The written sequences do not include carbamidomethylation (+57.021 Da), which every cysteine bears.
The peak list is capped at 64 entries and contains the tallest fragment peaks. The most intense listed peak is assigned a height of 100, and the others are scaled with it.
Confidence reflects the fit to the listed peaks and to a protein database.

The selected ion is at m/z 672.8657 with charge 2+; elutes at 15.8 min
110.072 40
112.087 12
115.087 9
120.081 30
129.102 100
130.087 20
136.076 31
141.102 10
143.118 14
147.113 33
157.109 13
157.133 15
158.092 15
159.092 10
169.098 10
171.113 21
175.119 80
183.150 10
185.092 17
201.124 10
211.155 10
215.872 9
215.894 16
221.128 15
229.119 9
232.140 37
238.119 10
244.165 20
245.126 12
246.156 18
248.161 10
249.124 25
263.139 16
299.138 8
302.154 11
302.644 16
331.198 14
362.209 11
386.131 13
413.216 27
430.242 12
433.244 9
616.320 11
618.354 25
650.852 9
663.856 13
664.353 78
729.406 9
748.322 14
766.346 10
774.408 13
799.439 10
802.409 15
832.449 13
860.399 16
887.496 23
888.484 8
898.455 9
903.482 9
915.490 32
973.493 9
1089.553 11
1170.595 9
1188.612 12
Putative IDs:
1) RVMQTWLPASR (0.99)
Modified residues: none
Elemental formula: C59H97N19O15S
Calculated monoisotopic mass: 1343.7132 Da
Precursor mass error: +2.7 ppm
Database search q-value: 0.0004
Measured neutral mass: 1343.717 Da
Stretches of unproven order: M3-T5, P8-S10
Marked peaks:
175.119	y1
664.353	parent-17^2
915.490	b7
413.216	y4-17
887.496	a7
158.092	y1-17
802.409	b6
663.856	parent-18^2
157.109	y1-18
774.408	a6
1188.612	y10
245.126	y2-17
112.087	immonium R-17
430.242	y4
1089.553	y9
616.320	b5
159.092	immonium W
898.455	b7-17
1170.595	b10
729.406	y6

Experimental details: The sample was taken from Brachypodium distachyon. Sample conditions: material: leaf; health: healthy; extract: co-immunoprecipitation eluate, in-gel trypsin digest. The proteins were cleaved with trypsin. Peptides were fragmented with HCD and the spectra were recorded on Q Exactive HF.